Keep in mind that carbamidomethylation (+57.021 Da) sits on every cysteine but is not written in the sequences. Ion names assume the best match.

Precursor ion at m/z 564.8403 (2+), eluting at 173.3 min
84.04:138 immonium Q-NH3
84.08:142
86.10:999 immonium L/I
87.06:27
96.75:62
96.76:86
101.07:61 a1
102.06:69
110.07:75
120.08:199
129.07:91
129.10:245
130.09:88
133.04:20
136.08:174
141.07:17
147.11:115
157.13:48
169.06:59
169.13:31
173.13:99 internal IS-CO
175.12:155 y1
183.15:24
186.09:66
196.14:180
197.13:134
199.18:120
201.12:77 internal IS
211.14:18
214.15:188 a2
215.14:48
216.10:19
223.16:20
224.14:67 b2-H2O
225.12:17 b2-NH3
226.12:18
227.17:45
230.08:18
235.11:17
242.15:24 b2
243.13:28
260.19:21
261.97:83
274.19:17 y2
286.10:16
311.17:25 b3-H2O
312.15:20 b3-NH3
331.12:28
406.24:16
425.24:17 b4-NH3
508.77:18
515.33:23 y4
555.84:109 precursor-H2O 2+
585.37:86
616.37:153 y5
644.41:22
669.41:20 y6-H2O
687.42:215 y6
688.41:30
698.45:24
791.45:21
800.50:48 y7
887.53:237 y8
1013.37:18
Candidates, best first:
  QISLATQLVR (99%)
PTMs: none | Chemical formula: C49H89N15O15 | Calculated mass: 1127.6663 Da | Mass error: -0.2 ppm | Explained intensity: 50% | Bond coverage: 7 of 9 | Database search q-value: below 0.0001 | Protein: T-complex protein 1 subunit epsilon (TRIADDRAFT_37252, B3RQ14) | Residues: 517-526 | Observed mass: 1127.666 Da | Residues the ladder does not order: Q1-I2, Q7-L8

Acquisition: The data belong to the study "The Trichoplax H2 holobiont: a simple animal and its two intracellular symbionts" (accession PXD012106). The analysed material came from Trichoplax sp. H2. Cleaved with trypsin. Instrument: Q Exactive (fragmentation by HCD).